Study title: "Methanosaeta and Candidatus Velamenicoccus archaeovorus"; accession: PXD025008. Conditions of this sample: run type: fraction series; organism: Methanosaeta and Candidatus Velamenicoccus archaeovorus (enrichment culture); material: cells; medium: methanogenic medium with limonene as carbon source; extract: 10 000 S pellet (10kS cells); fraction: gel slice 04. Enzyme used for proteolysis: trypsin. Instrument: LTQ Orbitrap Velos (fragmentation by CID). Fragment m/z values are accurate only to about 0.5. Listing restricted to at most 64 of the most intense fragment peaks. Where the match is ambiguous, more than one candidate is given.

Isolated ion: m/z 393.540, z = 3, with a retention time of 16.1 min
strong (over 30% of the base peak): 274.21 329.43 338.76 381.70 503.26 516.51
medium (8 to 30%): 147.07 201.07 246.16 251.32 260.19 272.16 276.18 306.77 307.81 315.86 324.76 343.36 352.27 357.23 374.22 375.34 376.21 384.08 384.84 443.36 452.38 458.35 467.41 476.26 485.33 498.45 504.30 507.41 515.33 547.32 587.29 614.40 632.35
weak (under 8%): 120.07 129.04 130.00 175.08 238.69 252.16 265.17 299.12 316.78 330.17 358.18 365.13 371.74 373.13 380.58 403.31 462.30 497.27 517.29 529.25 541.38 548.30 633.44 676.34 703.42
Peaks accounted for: 147.07 y1+, 238.69 b4++, 246.16 y2+, 265.17 b5-H2O++, 274.21 b5++, 276.18 b2+, 338.76 b6++, 352.27 y6++, 357.23 y3-NH3+, 374.22 y3+, 403.31 b7++, 452.38 y8++, 467.41 b8++, 476.26 b4+, 503.26 y4+, 504.30 y4+ iso1, 516.51 y9++, 529.25 b5-H2O+, 547.32 b5+, 548.30 b5+ iso1, 632.35 y5+, 633.44 y5+ iso1, 676.34 b6+, 703.42 y6+
Best hit: FKAEAEEQVK
Probability correct: 99%
Formula: C52H83N13O18; Monoisotopic mass: 1177.5979 Da; Explained intensity: 46%; Order taken from the database: A3-E4